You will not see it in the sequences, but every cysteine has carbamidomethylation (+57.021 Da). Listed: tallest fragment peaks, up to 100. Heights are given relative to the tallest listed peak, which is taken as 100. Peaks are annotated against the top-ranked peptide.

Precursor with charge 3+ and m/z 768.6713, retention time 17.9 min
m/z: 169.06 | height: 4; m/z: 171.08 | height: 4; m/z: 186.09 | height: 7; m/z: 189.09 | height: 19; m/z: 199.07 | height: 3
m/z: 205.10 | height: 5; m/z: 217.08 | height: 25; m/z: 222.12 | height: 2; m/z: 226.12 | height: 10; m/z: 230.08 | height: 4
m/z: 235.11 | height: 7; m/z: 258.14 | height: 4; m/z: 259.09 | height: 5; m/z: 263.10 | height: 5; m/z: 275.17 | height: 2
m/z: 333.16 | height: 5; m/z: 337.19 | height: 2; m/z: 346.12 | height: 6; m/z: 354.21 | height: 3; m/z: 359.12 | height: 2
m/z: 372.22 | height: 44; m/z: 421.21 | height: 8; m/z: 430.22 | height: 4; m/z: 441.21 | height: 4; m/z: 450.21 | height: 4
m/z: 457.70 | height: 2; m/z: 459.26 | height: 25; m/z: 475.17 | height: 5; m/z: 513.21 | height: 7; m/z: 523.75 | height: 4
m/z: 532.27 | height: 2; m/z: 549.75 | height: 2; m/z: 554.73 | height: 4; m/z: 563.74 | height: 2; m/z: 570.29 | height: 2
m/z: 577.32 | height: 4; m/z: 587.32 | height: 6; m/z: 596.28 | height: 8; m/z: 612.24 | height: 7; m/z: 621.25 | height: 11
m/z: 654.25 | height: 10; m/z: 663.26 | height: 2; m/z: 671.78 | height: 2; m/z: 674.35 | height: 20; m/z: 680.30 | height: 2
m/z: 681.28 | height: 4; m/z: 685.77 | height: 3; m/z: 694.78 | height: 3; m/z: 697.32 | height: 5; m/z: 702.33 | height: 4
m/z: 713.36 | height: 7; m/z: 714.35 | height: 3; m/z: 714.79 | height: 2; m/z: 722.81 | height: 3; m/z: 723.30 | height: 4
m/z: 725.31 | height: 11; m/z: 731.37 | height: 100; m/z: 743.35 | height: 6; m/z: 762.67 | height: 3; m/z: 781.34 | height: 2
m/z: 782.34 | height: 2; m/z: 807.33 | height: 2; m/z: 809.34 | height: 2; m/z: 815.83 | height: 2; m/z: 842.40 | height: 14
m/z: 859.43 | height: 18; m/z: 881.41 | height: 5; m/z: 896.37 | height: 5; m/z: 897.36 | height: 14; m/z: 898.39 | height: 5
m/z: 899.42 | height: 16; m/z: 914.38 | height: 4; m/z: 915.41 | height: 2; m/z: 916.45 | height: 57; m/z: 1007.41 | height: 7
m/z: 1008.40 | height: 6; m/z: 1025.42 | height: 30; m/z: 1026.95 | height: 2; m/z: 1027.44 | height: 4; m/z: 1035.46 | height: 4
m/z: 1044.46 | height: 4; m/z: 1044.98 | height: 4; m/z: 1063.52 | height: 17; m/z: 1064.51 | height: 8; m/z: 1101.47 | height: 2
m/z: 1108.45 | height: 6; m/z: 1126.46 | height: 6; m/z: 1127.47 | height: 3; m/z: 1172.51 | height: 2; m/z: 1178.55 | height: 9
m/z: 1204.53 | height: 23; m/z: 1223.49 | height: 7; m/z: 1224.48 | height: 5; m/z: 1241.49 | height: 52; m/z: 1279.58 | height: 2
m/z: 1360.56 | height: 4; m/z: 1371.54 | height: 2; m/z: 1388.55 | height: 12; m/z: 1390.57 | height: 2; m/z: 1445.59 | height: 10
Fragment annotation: {"186.09": "internal-GQ", "189.09": "a2", "199.07": "b2-H2O", "205.10": "internal-FG", "217.08": "b2", "226.12": "internal-PQ", "235.11": "internal-DF-CO", "258.14": "y2-NH3", "259.09": "internal-EE", "263.10": "internal-DF", "275.17": "y2", "333.16": "internal-FGQ", "346.12": "b3", "354.21": "y3-H2O", "372.22": "y3", "421.21": "y8-H2O²⁺", "430.22": "y8²⁺", "441.21": "internal-QSPQ", "450.21": "y9-NH3²⁺", "459.26": "y4", "475.17": "b4", "513.21": "b9²⁺", "523.75": "y10-NH3²⁺", "532.27": "y10²⁺", "554.73": "b10-H2O²⁺", "563.74": "b10²⁺", "570.29": "y5-NH3", "587.32": "y5", "612.24": "b11-H2O²⁺", "621.25": "b11²⁺", "674.35": "y6", "685.77": "b12-H2O²⁺", "694.78": "b12²⁺", "697.32": "a6", "713.36": "y7-H2O", "714.35": "y7-NH3", "714.79": "b13-NH3²⁺", "723.30": "b13²⁺", "725.31": "b6", "731.37": "y7", "762.67": "precursor-H2O³⁺", "781.34": "y15-H2O²⁺", "782.34": "b7", "807.33": "b15-NH3²⁺", "815.83": "b15²⁺", "842.40": "y8-NH3", "859.43": "y8", "897.36": "b8", "899.42": "y9-NH3", "914.38": "b17-H2O²⁺", "916.45": "y9", "1007.41": "b9-H2O", "1008.40": "b9-NH3", "1025.42": "b9", "1035.46": "y19-H2O²⁺", "1044.46": "y19²⁺", "1063.52": "y10", "1108.45": "b10-H2O", "1126.46": "b10", "1178.55": "y11", "1223.49": "b11-H2O", "1224.48": "b11-NH3", "1241.49": "b11", "1279.58": "y12", "1360.56": "a12", "1371.54": "b12-NH3", "1388.55": "b12", "1445.59": "b13"}
Assignment: SEEELHGDQTDFGQGSQSPQK (prob. 0.99)
Formula: C94H142N28O40
Theoretical neutral mass: 2302.9938 Da
Precursor error: -0.8 ppm
Explained intensity: 84%
Backbone bonds with an ion: 17 of 20
Organism: Homo sapiens
Observed mass: 2302.992 Da
Order not shown by the fragments: S1-E2, L5-H6, Q20-K21

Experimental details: The sample analysed here came from Homo sapiens. Sample details: run type: fraction series; strain: Hep3B; material: cells; health: hepatocellular carcinoma; method: Q Exactive, data-dependent LC-MS/MS; fraction: fraction 15. Frag. method: HCD.